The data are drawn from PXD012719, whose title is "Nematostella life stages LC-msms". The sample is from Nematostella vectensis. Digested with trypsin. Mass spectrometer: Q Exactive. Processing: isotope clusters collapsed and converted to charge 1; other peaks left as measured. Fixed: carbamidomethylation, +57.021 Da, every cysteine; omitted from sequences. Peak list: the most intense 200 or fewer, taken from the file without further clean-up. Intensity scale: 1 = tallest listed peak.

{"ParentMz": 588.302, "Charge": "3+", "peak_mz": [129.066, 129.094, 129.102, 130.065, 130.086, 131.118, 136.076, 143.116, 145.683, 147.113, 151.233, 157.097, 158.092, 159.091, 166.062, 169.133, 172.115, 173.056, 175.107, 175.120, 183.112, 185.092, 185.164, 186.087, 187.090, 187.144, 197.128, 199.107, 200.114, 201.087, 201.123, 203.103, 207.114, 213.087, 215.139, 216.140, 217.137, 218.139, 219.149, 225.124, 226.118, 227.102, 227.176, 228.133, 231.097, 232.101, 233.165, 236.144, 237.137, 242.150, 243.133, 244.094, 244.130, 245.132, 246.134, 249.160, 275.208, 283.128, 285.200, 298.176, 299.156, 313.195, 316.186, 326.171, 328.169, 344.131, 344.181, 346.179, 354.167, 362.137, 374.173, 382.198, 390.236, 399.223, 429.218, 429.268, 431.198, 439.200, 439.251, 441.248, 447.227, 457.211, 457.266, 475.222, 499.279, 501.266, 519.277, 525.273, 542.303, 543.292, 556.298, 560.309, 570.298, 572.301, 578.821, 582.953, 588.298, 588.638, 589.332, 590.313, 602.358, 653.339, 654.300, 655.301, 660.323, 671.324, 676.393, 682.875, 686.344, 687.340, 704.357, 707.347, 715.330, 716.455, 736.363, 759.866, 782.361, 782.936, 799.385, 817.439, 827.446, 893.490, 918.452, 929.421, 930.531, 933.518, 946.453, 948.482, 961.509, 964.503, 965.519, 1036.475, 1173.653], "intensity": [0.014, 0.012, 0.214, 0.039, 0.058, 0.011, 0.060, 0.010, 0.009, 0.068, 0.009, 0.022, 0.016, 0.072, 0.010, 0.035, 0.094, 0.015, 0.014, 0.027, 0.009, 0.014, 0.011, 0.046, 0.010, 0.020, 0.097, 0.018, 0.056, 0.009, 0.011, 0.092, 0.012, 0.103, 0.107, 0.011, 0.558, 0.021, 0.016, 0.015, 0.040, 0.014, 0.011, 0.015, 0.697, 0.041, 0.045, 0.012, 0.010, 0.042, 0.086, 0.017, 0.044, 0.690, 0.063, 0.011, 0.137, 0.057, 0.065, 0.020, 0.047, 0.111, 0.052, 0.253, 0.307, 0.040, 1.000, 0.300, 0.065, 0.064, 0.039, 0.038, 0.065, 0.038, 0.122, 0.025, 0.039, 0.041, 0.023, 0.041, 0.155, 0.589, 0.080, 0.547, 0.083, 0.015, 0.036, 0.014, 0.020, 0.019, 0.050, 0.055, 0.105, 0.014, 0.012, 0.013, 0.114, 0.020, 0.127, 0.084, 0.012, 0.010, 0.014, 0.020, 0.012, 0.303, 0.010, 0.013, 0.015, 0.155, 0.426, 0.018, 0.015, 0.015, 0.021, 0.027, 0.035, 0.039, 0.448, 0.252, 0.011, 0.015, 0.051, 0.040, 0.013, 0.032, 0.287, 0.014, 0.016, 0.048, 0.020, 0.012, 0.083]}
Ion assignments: 129.10 -> y1-H2O; 130.09 -> y1-NH3; 147.11 -> y1; 159.09 -> immonium W; 200.11 -> b1; 275.21 -> y2; 285.20 -> a2; 313.20 -> b2; 390.24 -> y3; 499.28 -> b3; 501.27 -> y4-H2O; 519.28 -> y4; 556.30 -> b4; 572.30 -> y5-H2O; 588.30 -> precursor(3+); 588.64 -> precursor(3+)+i; 590.31 -> y5; 654.30 -> b5-NH3; 671.32 -> b5; 686.34 -> y6-H2O; 687.34 -> b11(2+); 704.36 -> y6; 782.36 -> b6-NH3; 799.39 -> b6; 817.44 -> y7; 918.45 -> a7; 929.42 -> b7-NH3; 946.45 -> b7; 964.50 -> y8
Candidate peptides:
  [Carbamyl]-RLWGDQFINAEDKK, probability 85%
Mods: carbamylation on the N-terminus | Molecular formula: C78H119N23O24 | Calculated monoisotopic mass: 1761.8798 Da | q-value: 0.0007 | Source protein: Tr-type G domain-containing protein (NEMVEDRAFT_v1g162182, A7RSB9) | Position in protein: 235-248 | Protein's organism: Nematostella vectensis | Residues whose order the peaks leave open: none